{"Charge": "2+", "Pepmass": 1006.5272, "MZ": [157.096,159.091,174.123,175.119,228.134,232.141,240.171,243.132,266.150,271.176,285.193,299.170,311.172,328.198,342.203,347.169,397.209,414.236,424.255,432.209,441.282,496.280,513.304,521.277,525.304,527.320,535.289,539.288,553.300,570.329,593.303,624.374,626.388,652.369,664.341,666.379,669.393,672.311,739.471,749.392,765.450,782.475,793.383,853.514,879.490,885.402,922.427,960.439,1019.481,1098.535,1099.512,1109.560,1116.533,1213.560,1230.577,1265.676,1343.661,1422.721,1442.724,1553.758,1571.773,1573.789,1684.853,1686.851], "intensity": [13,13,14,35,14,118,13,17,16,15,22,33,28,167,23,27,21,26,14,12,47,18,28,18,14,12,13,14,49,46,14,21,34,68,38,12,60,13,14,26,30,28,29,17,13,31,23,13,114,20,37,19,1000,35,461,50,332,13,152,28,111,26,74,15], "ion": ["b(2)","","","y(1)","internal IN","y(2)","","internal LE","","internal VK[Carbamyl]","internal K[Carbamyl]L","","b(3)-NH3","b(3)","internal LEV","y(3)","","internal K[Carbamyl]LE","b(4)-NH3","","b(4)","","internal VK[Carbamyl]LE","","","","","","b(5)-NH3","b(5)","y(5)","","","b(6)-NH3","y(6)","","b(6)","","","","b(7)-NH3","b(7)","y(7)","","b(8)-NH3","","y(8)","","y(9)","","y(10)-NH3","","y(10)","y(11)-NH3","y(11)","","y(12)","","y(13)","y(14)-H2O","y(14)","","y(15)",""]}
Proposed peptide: GVK[Carbamyl]LEVINPPEEAFVDGR
Match probability: 90%
Formula: C89H142N24O29
Theoretical neutral mass: 2011.0375 Da
Backbone bonds with an ion: 15 of 17

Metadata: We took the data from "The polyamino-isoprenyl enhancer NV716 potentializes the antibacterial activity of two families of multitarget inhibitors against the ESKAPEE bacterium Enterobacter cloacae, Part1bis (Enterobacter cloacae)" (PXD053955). Sample from Enterobacter cloacae. Experimental condition: strain: ATCC 23355; material: cell lysate; extract: streptavidin enrichment of click-labelled proteins. The protein sample was treated with trypsin for digestion. Analysis was carried out on Q Exactive Plus. Note that fragments of known charge are reported as if singly charged.